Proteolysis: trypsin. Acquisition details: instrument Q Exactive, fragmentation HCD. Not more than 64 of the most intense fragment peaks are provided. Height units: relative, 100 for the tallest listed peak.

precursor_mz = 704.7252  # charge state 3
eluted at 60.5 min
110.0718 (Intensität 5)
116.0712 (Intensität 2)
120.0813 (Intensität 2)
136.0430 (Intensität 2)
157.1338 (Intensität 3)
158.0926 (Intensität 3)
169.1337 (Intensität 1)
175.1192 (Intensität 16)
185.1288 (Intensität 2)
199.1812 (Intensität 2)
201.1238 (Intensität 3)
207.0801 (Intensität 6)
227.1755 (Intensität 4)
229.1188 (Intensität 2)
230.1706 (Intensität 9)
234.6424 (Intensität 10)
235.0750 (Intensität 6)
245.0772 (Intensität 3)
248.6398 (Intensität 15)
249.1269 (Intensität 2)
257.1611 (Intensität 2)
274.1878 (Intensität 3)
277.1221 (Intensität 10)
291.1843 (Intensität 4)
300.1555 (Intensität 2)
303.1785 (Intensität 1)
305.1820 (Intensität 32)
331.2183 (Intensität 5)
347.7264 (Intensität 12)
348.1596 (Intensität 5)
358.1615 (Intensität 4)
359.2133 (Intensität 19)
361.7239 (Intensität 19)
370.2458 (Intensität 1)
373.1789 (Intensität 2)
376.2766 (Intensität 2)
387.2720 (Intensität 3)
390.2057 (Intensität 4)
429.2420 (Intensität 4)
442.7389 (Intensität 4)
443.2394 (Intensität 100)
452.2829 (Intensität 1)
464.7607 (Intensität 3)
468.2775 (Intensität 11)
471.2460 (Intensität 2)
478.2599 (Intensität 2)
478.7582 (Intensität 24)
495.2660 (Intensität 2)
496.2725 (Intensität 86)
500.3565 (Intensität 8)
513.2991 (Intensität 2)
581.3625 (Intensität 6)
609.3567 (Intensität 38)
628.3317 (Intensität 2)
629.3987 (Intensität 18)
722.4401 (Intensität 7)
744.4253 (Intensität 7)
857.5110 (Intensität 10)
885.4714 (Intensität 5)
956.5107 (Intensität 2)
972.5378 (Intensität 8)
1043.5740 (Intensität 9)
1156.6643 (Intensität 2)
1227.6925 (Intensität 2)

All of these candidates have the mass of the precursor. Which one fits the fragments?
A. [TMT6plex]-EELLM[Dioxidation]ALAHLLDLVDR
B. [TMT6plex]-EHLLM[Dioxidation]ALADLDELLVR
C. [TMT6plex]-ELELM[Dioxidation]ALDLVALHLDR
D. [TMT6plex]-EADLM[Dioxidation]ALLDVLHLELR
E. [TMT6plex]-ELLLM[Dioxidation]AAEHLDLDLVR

Result: B, [TMT6plex]-EHLLM[Dioxidation]ALADLDELLVR. Number of matched b and y ions: 2 for A, 23 for B, 2 for C, 2 for D and 4 for E.

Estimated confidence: 90%
Fragment ions:
| m/z | ion |
|---|---|
| 443.24 | b5++ |
| 496.27 | b2 |
| 609.36 | b3 |
| 305.18 | b3++ |
| 478.76 | b6++ |
| 361.72 | b4++ |
| 359.21 | b1 |
| 629.40 | y5 |
| 175.12 | y1 |
| 248.64 | b2++ |
| 468.28 | a2 |
| 857.51 | y7 |
| 277.12 | int LM[Dioxidation] |
| 1043.57 | y9 |
| 230.17 | tag ion |
| 972.54 | y8 |
| 500.36 | y4 |
| 744.43 | y6 |
| 722.44 | b4 |
| 581.36 | a3 |
| 235.08 | int M[Dioxidation]A |
| 207.08 | int M[Dioxidation]A-CO |
| 348.16 | int LM[Dioxidation]A |
| 885.47 | b5 |
| 110.07 | imm H |
| 331.22 | a1 |
| 358.16 | int LDE |
| 227.18 | int LL |
| 390.21 | int LLM[Dioxidation] |
| 157.13 | int AL-CO |
| 274.19 | y2 |
| 245.08 | int DE |
| 387.27 | y3 |
| 201.12 | int DL-CO |
| 158.09 | y1-NH3 |
| 956.51 | b6 |
| 199.18 | int LL-CO |
| 249.13 | int LM[Dioxidation]-CO |
| 1156.66 | y10 |
| 229.12 | int DL |
| 257.16 | y2-NH3 |
| 185.13 | int AL |
| 300.16 | int LAD |
| 471.25 | int LDEL |
| 1227.69 | y11 |
| 628.33 | b9++ |
| 478.26 | b2-H2O |
| 370.25 | y3-NH3 |